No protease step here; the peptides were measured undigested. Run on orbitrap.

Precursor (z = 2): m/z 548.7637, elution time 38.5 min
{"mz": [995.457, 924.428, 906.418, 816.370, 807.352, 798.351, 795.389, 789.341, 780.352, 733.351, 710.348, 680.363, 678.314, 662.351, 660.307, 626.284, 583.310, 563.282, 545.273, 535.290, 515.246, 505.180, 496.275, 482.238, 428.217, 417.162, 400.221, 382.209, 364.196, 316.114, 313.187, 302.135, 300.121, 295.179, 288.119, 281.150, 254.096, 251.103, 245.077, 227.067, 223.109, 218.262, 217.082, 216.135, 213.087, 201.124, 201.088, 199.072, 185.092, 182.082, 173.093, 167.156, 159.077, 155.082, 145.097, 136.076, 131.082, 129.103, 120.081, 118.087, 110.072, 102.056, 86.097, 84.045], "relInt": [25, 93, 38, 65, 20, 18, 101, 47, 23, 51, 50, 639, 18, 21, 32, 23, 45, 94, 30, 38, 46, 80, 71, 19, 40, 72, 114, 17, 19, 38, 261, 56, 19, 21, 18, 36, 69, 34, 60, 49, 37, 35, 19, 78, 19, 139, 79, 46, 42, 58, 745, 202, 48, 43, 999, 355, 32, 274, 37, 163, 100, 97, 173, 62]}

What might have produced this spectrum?
TAEDPSKSYV
Est. probability: 0.99

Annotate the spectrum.
| m/z | ion |
|---|---|
| 84.05 | imm(E-H2O) |
| 102.06 | imm(E) |
| 118.09 | y1+ |
| 136.08 | imm(Y) |
| 145.10 | a2+ |
| 155.08 | b2-H2O+ |
| 173.09 | b2+ |
| 185.09 | int(PS) |
| 201.09 | int(AE) |
| 213.09 | int(DP) |
| 216.14 | int(SK) |
| 217.08 | int(ED-CO) |
| 223.11 | int(SY-CO) |
| 227.07 | int(ED-H2O) |
| 245.08 | int(ED) |
| 251.10 | int(SY) |
| 281.15 | y2+ |
| 295.18 | int(PSK-H2O) |
| 300.12 | int(DPS) |
| 302.14 | b3+ |
| 313.19 | int(PSK) |
| 316.11 | int(AED) |
| 400.22 | int(PSKS) |
| 417.16 | b4+ |
| 428.22 | int(DPSK) |
| 496.28 | y4+ |
| 563.28 | int(PSKSY) |
| 583.31 | y5+ |
| 662.35 | y6-H2O+ |
| 680.36 | y6+ |
| 795.39 | y7+ |
| 816.37 | b8+ |
| 906.42 | y8-H2O+ |
| 924.43 | y8+ |

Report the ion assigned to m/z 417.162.
m/z 417.162 is identified as b4+, representing the first 4 residues (TAED), charge 1+.

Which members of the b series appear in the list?
b2, b3, b4 and b8.

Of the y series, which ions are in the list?
y1, y2, y4, y5, y6, y7 and y8.

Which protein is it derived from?
Histone acetyltransferase type B catalytic subunit (HAT1, O14929), residues 274 to 283.